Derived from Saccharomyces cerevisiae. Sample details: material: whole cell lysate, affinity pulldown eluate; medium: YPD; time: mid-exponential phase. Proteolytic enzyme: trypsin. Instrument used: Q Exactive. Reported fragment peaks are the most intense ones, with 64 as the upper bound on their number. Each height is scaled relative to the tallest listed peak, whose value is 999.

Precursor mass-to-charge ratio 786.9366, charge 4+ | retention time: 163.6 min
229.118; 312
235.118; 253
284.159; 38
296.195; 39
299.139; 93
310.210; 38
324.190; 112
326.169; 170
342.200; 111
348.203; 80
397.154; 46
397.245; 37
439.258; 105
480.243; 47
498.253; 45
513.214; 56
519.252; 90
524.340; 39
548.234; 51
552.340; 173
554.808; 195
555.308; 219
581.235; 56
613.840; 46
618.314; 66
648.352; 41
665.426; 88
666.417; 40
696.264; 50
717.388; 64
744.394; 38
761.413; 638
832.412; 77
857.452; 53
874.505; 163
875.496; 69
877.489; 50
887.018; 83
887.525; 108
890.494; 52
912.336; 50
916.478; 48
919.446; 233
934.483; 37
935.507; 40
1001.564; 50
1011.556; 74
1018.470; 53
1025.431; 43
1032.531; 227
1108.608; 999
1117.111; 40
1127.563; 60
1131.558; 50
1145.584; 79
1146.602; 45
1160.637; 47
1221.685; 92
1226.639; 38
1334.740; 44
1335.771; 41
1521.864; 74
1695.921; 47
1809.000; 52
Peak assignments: no ion series assigned
Possible sequences: unknown